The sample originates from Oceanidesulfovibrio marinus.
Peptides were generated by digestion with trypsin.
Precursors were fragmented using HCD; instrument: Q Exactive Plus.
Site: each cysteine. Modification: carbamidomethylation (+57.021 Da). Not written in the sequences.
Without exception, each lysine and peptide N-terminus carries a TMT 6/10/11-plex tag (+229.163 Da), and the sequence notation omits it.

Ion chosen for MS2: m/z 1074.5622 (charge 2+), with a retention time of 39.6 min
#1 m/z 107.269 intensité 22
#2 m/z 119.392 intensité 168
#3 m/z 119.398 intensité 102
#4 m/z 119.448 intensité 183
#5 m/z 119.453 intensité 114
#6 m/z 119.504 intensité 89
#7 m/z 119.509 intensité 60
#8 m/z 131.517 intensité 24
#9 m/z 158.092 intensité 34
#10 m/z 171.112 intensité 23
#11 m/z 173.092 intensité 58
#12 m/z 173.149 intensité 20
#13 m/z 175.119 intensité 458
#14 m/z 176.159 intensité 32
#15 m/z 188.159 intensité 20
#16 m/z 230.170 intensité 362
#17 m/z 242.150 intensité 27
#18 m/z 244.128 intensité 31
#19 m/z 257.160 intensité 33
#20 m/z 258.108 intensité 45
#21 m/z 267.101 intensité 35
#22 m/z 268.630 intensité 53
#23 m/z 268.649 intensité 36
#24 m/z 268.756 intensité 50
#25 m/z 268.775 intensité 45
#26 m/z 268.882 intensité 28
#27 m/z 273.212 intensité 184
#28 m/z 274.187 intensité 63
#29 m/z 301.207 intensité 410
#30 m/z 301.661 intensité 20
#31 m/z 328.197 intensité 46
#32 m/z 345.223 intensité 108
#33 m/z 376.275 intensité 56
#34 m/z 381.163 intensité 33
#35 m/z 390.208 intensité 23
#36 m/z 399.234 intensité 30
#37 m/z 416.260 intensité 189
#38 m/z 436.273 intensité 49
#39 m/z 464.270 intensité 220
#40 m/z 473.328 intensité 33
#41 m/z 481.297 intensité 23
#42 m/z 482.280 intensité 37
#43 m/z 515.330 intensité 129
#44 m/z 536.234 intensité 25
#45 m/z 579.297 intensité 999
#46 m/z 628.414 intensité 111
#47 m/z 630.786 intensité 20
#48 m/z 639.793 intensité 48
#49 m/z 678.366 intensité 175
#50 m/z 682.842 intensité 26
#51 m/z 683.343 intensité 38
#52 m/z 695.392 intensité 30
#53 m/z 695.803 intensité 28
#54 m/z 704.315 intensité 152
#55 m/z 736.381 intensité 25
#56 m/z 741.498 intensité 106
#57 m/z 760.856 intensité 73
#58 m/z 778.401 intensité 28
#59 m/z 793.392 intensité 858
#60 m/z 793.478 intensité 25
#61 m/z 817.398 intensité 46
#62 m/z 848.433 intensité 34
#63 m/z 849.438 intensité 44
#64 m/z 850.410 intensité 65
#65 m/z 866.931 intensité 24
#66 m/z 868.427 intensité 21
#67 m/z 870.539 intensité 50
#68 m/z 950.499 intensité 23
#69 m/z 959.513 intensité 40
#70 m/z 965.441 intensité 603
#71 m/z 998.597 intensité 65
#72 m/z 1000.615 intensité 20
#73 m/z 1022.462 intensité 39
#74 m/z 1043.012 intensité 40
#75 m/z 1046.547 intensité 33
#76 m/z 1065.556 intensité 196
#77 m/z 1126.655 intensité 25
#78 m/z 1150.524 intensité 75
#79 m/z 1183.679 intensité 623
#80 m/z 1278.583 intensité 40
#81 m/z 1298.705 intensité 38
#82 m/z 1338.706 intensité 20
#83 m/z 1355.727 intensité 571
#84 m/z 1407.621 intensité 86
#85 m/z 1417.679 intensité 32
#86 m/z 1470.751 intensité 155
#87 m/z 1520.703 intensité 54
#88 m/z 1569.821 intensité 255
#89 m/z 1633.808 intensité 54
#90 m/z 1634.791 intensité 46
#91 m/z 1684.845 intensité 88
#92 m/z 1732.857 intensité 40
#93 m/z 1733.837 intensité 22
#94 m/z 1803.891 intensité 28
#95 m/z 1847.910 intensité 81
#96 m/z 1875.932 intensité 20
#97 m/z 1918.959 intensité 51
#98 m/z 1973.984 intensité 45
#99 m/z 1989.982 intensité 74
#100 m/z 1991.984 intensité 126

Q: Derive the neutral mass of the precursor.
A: Subtract 1.00728 from the m/z and multiply the result by 2: 2147.110 Da.

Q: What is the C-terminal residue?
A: The residue is arginine (R).

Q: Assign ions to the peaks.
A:
ion	m/z
y1 +R	175.119
y2 +V	274.187
y3 +A	345.223
y4 +A	416.260
y5 +V	515.330
y6 +I	628.414
y7 +I	741.498
y8 +E	870.539
y9 +Q	998.597
y10 +Q	1126.655
y11 +G	1183.679
y12 +D	1298.705
y13 +G	1355.727
y14 +D	1470.751
y15 +V	1569.821
y16 +D	1684.845
y17 +Y	1847.910
b1 +A	301.207
b2 +Y	464.270
b3 +D	579.297
b4 +V	678.366
b5 +D	793.392
b6 +G	850.410
b7 +D	965.441
b8 +G	1022.462
b9 +Q	1150.524
b10 +Q	1278.583
b11 +E	1407.621
b12 +I	1520.703
b14 +IV	1732.857
b15 +A	1803.891
b17 +AV	1973.984
y1-NH3	158.092
y2-NH3	257.160
y3-NH3	328.197
y4-NH3	399.234
y13-NH3	1338.706
a1	273.212
a2	436.273
p-H2O(2+)	1065.556
int VA	171.112
int VAA	242.150
int QE	258.108
whole tag	230.170

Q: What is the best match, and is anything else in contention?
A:
- AYDVDGDGQQEIIVAAVR, 99%